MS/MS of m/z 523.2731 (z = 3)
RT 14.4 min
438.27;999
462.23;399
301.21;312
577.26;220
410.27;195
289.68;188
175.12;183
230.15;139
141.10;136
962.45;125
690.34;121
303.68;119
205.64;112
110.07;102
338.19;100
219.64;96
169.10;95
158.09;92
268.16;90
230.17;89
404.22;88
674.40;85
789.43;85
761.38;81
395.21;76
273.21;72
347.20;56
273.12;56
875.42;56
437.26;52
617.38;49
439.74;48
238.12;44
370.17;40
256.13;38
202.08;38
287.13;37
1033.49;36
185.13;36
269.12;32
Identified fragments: 175.12 (y1+ +R); 462.23 (y4+ +GTE); 577.26 (y5+ +D); 690.34 (y6+ +I); 761.38 (y7+ +A); 875.42 (y8+ +N); 962.45 (y9+ +S); 1033.49 (y10+ +A); 301.21 (b1+ +(+229.16)-A); 438.27 (b2+ +H); 219.64 (b2++); 268.16 (b3++ +P); 303.68 (b4++ +A); 347.20 (b5++ +S); 404.22 (b6++ +N); 439.74 (b7++ +A); 158.09 (y1-NH3+); 287.13 (y2-NH3+); 338.19 (b5-H2O++); 395.21 (b6-H2O++); 273.21 (a1+); 410.27 (a2+); 141.10 (internal-PA-CO); 169.10 (internal-PA); 185.13 (internal-AI); 202.08 (internal-SN); 238.12 (internal-PAS-H2O); 256.13 (internal-PAS); 273.12 (internal-ASN); 370.17 (internal-PASN); 110.07 (immonium H); 230.17 (intact tag)
ID: (+229.16)-AHPASNAIDGTER
ID confidence: 0.99
Also possible: none
Chemical formula: C62[13C]4H107N20[15N]O23 | Theoretical neutral mass: 1566.7953 Da | Matched intensity: 85% | Bonds covered: 10 of 12 | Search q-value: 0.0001 | Source protein: Laminin subunit alpha-5 (LAMA5, O15230) | Protein positions: 114-126 | Order taken from the database: G10-E12

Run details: The biological material was derived from Homo sapiens. Sample details: strain: A549; material: cells; time: 3 days after transfection; medium: DMEM with 10% fetal calf serum; mixed conditions: siControl and siKMT9alpha knock-down, 4 replicates each. The protease here was trypsin. Instrument = Q Exactive; fragmentation = HCD.